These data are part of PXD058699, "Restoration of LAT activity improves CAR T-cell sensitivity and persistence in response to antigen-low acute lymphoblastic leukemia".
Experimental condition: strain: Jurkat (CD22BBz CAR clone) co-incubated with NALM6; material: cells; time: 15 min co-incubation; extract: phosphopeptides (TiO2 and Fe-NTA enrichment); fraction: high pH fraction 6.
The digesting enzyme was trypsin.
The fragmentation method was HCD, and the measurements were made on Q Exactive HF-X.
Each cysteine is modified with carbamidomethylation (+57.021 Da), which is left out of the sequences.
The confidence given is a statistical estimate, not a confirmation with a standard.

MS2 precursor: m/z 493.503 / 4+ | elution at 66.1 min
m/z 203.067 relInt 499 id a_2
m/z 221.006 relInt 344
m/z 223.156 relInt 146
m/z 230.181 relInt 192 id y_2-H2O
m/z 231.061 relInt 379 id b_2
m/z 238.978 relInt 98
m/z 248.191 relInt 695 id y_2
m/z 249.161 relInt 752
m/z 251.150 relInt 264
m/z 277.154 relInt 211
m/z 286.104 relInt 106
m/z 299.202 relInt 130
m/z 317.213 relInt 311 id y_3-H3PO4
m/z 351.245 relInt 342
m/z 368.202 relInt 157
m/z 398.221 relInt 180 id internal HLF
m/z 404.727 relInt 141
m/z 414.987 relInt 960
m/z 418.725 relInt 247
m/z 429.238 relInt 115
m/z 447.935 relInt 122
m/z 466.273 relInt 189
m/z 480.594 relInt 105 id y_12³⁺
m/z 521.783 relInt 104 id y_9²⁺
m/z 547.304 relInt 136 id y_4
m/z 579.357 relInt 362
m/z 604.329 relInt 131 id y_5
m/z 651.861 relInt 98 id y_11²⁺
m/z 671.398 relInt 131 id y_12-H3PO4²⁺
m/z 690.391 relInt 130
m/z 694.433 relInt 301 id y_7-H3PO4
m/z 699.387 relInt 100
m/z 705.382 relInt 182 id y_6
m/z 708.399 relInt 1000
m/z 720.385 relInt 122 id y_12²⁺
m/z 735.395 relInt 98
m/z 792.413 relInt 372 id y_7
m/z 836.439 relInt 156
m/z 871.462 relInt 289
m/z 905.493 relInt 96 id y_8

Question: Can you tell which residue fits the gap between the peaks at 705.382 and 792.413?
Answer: Difference 87.031, in line with serine (S) (residue mass 87.032).

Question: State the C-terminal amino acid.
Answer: That is lysine (K).

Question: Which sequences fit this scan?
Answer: {"DDTSLHLFHISTGK[+4.0251]S[+79.9663]PK[+4.0251]": "99%"}